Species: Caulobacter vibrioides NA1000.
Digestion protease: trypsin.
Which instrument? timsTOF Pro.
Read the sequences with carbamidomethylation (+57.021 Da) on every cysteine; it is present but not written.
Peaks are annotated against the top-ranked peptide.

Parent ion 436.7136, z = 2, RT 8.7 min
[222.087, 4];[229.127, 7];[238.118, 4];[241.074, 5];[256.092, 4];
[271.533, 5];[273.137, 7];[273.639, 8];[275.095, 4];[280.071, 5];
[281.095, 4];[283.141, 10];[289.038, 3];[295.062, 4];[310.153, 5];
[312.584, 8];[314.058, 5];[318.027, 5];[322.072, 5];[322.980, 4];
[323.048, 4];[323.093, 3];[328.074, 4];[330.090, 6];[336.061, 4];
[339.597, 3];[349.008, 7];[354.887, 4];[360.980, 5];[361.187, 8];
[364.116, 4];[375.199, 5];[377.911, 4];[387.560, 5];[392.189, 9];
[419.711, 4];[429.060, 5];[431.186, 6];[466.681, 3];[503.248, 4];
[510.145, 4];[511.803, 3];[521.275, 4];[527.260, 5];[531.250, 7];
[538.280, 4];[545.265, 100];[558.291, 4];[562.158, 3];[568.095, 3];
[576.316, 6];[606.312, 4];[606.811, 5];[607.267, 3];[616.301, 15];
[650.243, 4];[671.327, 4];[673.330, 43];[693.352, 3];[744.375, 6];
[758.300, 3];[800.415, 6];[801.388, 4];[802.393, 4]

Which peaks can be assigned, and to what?
361.187: y3 +ADR | 545.265: y5 +PS | 273.137: y5^2 | 616.301: y6 +A | 673.330: y7 +G | 744.375: y8 +A | 801.388: y9 +G | 431.186: y4-17 | 527.260: y5-18 | 392.189: y9-18^2 | 310.153: b5-18 | 802.393: y9 M+1

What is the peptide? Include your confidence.
1) AGAGAPSADR	99%